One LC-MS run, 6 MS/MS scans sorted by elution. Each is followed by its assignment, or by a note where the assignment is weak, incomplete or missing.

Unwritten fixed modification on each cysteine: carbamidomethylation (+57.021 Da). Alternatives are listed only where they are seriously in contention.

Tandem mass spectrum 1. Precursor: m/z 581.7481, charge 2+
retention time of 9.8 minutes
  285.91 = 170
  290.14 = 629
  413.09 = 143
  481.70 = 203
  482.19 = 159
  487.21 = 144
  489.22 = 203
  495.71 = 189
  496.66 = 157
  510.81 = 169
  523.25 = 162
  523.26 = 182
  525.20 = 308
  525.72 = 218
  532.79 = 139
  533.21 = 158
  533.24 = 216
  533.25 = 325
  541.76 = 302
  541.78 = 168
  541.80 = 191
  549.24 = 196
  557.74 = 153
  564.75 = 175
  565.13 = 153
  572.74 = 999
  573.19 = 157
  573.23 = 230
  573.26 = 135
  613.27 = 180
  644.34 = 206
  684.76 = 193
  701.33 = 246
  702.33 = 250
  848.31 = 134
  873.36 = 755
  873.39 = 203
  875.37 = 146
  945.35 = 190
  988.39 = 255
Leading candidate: LSY(+79.97)TGRDDR
Posterior probability: 90%
Monoisotopic mass: 1161.4816 Da
Source protein: Cap-specific mRNA (nucleoside-2'-O-)-methyltransferase 1 (CMTR1, Q8N1G2)
Ions assigned: 572.74 [parent-H2O^2]; 873.36 [b7]; 290.14 [y2]; 525.20 [y8^2]; 988.39 [b8]; 702.33 [y6-NH3]; 701.33 [y6-H2O]; 573.23 [parent-NH3^2]; 945.35 [y7-NH3]

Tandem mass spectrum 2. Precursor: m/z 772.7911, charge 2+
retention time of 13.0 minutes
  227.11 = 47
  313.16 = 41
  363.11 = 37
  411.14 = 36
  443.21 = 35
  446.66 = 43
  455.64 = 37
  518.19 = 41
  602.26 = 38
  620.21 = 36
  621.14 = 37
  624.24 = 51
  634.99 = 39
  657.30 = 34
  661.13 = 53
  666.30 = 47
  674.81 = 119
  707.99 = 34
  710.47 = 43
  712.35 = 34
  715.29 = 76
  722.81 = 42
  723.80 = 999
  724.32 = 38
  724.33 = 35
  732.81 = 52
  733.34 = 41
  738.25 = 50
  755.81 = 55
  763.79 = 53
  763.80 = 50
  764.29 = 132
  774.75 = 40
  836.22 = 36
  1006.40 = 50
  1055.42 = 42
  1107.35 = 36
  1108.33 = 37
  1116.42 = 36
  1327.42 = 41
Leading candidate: SRS(+79.97)ES(+79.97)ETSTMAAK
Posterior probability: 40%
Next best: S(+79.97)RSES(+79.97)ETSTMAAK (35%); S(+79.97)RS(+79.97)ESETSTMAAK (10%); none of these (15%)
The fragments leave the site open.
Source protein: Protein ARK2N (ARK2N, Q96B23)
Ions assigned (first sequence): 723.80 [parent-H3PO4^2]; 763.79 [parent-H2O^2]; 738.25 [b6-H3PO4]; 313.16 [b3-H3PO4]; 1327.42 [b11]; 1108.33 [b9-NH3]; 836.22 [b6]; 1107.35 [b9-H2O]; 1116.42 [y10-H2O]; 411.14 [b3]

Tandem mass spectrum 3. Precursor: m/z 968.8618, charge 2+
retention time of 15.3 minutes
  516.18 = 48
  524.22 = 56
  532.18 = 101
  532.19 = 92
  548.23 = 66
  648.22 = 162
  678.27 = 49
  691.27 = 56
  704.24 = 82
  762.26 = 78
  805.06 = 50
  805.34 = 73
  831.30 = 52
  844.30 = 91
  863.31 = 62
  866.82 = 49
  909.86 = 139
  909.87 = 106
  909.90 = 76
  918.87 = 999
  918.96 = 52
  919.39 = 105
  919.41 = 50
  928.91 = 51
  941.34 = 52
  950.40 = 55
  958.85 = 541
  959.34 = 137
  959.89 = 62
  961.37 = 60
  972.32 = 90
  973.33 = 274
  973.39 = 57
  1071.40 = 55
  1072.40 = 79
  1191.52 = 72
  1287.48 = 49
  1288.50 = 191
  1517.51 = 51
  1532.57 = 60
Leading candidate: VVIDGS(+79.97)WHS(+79.97)FDEDDR
Posterior probability: 60%
Next best: none of these (40%)
Ions assigned: 1288.50 [b10]; 1532.57 [b12]

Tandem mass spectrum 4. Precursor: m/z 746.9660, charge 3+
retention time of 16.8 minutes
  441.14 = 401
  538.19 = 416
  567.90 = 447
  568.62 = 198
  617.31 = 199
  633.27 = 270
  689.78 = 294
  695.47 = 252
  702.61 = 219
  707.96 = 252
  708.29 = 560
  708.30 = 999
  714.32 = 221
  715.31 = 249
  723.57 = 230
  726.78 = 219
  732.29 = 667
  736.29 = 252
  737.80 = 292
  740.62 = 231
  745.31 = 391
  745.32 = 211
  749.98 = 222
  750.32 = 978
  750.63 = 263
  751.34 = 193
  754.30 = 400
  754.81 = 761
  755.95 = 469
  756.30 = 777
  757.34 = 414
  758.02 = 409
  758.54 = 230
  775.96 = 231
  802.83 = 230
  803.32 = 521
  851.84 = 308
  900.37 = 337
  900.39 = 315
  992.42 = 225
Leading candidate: DHM(+15.99)NASAQGHSPEEPPPPSS(+79.97)A
Posterior probability: 50%
Next best: DHM(+15.99)NASAQGHSPEEPPPPS(+79.97)SA (35%)
The fragments leave the site open.
Source protein: BLOC-1-related complex subunit 8 (BORCS8, Q96FH0)
Ions assigned (first sequence): 732.29 [y7]; 538.19 [y5]; 441.14 [y4]; 754.30 [b14^2]; 689.78 [b13^2]; 802.83 [b15^2]; 714.32 [parent-H3PO4^3]

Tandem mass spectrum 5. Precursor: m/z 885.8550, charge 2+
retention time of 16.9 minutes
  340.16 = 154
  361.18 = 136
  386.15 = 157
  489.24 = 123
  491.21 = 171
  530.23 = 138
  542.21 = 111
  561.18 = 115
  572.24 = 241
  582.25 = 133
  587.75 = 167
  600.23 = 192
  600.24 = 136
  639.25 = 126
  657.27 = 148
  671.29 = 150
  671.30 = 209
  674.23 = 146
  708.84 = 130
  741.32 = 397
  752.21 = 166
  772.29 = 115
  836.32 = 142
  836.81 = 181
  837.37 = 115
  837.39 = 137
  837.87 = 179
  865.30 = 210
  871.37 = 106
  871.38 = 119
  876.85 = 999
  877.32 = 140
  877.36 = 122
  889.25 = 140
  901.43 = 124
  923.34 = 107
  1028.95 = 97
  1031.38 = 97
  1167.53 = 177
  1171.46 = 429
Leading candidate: VSY(+79.97)GIGDEEHDQEGR
Posterior probability: 90%
Next best: VS(+79.97)YGIGDEEHDQEGR (10%)
The fragments leave the site open.
Monoisotopic mass: 1769.6894 Da
Source protein: DNA repair nuclease/redox regulator APEX1 (APEX1, P27695)
Ions assigned (first sequence): 876.85 [parent-H2O^2]; 1171.46 [y10]; 741.32 [y6]; 836.81 [y14^2 13C]; 491.21 [y8-H2O^2]; 671.29 [y12^2]; 657.27 [b6]; 836.32 [y14^2]; 361.18 [y3]; 600.24 [b5]; 639.25 [b6-H2O]; 489.24 [y4]; 772.29 [b7]

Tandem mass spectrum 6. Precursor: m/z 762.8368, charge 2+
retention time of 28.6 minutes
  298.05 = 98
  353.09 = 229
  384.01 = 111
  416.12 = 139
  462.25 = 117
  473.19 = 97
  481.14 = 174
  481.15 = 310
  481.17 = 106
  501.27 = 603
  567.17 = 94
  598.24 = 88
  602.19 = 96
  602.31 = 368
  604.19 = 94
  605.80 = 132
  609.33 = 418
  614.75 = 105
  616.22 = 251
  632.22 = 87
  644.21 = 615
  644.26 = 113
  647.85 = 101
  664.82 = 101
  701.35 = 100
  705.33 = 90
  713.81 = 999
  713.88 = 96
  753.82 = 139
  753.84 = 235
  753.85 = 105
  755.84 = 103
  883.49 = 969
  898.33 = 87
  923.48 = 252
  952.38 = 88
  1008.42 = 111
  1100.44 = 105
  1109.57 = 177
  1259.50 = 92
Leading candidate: YAT(+79.97)GENTVFVDTK
Posterior probability: 45%
Next best: Y(+79.97)ATGENTVFVDTK (40%)
The fragments leave the site open.
Source protein: Oxysterol-binding protein-related protein 9 (OSBPL9, Q96SU4)
Ions assigned (first sequence): 609.33 [y5]; 923.48 [y8]; 416.12 [b3]; 753.82 [parent-H2O^2]; 462.25 [y4]; 602.19 [b5]; 1259.50 [b11-H2O]; 898.33 [b8-H2O]

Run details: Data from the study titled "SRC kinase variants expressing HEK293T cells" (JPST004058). The specimen is from Homo sapiens. Recorded for this sample: strain: HEK293T; material: cell lysate; extract: TiO2 phosphopeptide enrichment. The peptides result from digestion with trypsin.